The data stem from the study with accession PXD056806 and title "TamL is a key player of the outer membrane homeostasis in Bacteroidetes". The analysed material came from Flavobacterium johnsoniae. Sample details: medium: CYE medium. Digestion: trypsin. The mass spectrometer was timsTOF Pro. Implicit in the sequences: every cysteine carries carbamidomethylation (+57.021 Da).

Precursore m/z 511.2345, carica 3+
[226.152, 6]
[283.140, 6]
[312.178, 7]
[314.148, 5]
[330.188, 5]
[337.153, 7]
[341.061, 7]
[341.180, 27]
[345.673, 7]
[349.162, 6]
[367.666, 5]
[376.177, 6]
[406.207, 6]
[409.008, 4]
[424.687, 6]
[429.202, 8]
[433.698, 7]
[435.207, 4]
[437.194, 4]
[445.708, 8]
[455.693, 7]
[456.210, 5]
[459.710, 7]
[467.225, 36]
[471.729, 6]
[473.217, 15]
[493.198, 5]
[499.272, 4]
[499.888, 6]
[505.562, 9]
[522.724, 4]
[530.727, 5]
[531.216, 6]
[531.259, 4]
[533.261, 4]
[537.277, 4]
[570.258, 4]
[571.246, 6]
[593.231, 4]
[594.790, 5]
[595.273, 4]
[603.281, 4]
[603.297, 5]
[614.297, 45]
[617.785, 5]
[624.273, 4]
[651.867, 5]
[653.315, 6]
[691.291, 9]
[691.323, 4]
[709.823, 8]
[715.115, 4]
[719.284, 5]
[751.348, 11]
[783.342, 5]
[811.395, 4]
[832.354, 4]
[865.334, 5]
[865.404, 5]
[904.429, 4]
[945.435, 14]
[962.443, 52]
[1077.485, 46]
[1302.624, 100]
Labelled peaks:
- y3 +YER, 467.225
- y4 +F, 614.297
- y5 +H, 751.348
- y5²⁺, 376.177
- y6 +N, 865.404
- y7 +P, 962.443
- y8 +D, 1077.485
- y9²⁺ +K, 603.281
- y10 +P, 1302.624
- b5, 570.258
- b8²⁺ +PNH, 459.710
- y5-NH3²⁺, 367.666
- y6-NH3²⁺, 424.687
- y7-NH3, 945.435
- y7-NH3²⁺, 473.217
- y8-NH3²⁺, 530.727
- prec-NH3³⁺, 505.562
- int. DPK, 341.180
- int. PNH, 349.162
- int. DPKD, 456.210
Likeliest peptide: NDPKDPNHFYER (confidence 99%)
Mass error: -2.3 ppm | Explained intensity: 63% | Cleavages seen: 8 of 11 | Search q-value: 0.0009 | Precursor neutral mass: 1530.682 Da | Specificity: one end was not made by the enzyme